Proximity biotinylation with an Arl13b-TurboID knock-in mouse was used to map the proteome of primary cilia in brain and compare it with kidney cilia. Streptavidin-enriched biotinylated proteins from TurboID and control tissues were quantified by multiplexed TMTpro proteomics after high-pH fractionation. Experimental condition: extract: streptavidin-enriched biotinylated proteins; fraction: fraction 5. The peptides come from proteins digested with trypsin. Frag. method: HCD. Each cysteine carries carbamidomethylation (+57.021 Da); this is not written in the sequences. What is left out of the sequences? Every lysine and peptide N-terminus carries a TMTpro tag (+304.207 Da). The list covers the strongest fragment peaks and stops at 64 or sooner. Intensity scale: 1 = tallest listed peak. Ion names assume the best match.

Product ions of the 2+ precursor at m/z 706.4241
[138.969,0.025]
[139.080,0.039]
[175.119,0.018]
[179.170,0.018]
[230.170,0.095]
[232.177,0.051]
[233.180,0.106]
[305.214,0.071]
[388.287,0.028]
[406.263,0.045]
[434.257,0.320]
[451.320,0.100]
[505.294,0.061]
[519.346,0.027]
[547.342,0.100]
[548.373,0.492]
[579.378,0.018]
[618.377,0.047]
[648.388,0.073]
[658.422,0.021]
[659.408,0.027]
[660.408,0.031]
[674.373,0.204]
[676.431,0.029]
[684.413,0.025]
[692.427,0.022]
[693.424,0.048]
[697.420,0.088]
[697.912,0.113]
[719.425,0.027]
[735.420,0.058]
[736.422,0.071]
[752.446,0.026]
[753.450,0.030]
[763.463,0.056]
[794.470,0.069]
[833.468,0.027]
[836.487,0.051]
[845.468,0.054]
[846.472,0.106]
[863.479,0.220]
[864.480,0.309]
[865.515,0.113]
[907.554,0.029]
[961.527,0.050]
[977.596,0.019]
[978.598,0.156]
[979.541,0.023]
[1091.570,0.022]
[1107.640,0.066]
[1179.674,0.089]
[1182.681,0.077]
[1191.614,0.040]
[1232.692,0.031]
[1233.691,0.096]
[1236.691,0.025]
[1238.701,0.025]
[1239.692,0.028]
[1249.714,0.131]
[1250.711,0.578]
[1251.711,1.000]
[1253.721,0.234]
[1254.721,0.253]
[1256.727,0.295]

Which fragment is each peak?
451.320 = y1 +K, 579.378 = y2 +Q, 693.424 = y3 +N, 794.470 = y4 +T, 907.554 = y5 +L, 978.598 = y6 +A, 434.257 = b1 +E, 505.294 = b2 +A, 618.377 = b3 +L, 719.425 = b4 +T, 833.468 = b5 +N, 961.527 = b6 +Q, 406.263 = a1, 697.420 = p-18^2+, 697.912 = p-17^2+, 305.214 = whole tag

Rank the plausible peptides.
EALTNQK (99%)

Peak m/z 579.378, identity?
m/z: 579.378 | Ion: y2 | Description: the last 2 residues (QK), charge 1+